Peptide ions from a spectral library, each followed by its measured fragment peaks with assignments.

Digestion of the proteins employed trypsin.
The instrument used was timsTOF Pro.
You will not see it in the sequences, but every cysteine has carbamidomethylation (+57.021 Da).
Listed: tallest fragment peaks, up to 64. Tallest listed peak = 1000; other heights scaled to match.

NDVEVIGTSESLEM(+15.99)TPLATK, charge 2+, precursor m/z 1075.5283
248.16 = 19 [y2+]
320.20 = 24
329.14 = 139 [b3+]
330.14 = 22
344.15 = 24 [int. DVE]
354.13 = 29
371.23 = 18 [int. VIGT]
430.19 = 20 [a4+]
440.17 = 56 [b4-H2O+]
441.16 = 55 [b4-NH3+]
443.21 = 18 [int. DVEV]
458.19 = 545 [b4+]
459.23 = 22
483.22 = 18
511.32 = 33 [y5-H2O+]
512.24 = 21
529.26 = 149 [a5+]
529.33 = 218 [y5+]
530.34 = 31
539.24 = 56 [b5-H2O+]
554.24 = 42
557.25 = 1000 [b5+]
571.27 = 51
583.29 = 17
611.27 = 24
630.38 = 72 [y6+]
632.38 = 24
642.34 = 93 [a6+]
653.31 = 44 [b6-NH3+]
670.34 = 497 [b6+]
710.33 = 63 [b7-NH3+]
715.32 = 23
727.36 = 165 [b7+]
777.42 = 89 [y7+]
800.41 = 23 [a8+]
810.39 = 78 [b8-H2O+]
811.37 = 33 [b8-NH3+]
828.40 = 128 [b8+]
837.93 = 20 [y16-H2O++]
846.94 = 30 [y16++]
847.94 = 31
880.40 = 26
897.42 = 60 [b9-H2O+]
906.46 = 109 [y8+]
911.46 = 29 [y17++]
912.96 = 19
915.44 = 59 [b9+]
952.39 = 18
1019.54 = 86 [y9+]
1026.47 = 87 [b10-H2O+]
1044.47 = 21 [b10+]
1045.50 = 33
1066.56 = 27
1106.58 = 139 [y10+]
1131.52 = 20 [b11+]
1132.52 = 40
1235.62 = 57 [y11+]
1322.66 = 51 [y12+]
1423.70 = 61 [y13+]
1480.72 = 279 [y14+]
1593.80 = 164 [y15+]
2114.02 = 106
2132.04 = 521
2150.04 = 757 [p+]
Confidence: 99%